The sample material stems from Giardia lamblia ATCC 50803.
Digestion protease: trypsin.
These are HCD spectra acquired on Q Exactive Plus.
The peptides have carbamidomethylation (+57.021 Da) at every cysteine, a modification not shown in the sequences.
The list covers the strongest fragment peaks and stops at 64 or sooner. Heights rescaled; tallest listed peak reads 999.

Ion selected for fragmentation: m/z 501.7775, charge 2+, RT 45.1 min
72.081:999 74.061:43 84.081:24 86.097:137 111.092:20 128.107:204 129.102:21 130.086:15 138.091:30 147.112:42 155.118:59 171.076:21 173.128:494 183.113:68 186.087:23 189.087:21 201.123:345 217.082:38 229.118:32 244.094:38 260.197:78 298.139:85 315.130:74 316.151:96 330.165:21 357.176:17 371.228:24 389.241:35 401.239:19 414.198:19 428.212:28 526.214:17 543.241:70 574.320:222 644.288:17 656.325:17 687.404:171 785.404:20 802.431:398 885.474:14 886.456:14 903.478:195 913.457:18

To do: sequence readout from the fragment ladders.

With a charge of 2+, the precursor at m/z 501.7775 amounts to 1001.540 Da as a neutral molecule.

In the y series, reading runs from the C-terminus and begins at water plus a proton (19.018):
y1 147.112: +128.094 = K
y2 260.197: +113.085 = L/I
y3 389.241: +129.044 = E
y5 574.320: +185.079 = possibly A + N, or G + Q (order not shown)
y6 687.404: +113.084 = L/I
y7 802.431: +115.027 = D
y8 903.478: +101.047 = T
MH+ - last y ion: 99.07 = V

b ions read from the N-terminal end; the starting point is a proton (1.007):
b2 201.123: +200.116 = possibly L/I + S, or T + V (order not shown)
b3 316.151: +115.028 = D

From these steps alone: VTDL[185.079]ELK. Any L could be I.

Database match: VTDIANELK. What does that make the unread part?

Gap 185.079 -> AN (185.080)
Total: 1001.539 Da calculated, 1001.540 Da from the precursor.

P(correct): 0.99
Ion assignments:
  147.112 y1
  260.197 y2
  389.241 y3
  574.320 y5
  687.404 y6
  802.431 y7
  903.478 y8
  201.123 b2
  316.151 b3
  129.102 y1-18
  130.086 y1-17
  371.228 y3-18
  785.404 y7-17
  885.474 y8-18
  886.456 y8-17
  183.113 b2-18
  298.139 b3-18
  173.128 a2
  186.087 internal AN
  189.087 internal TD-28
  217.082 internal TD
  229.118 internal DI
  244.094 internal NE
  315.130 internal ANE
  330.165 internal TDI
  357.176 internal NEL
  414.198 internal DIAN
  428.212 internal IANE
  72.081 immonium V
  74.061 immonium T
  84.081 immonium K-17
  86.097 immonium L/I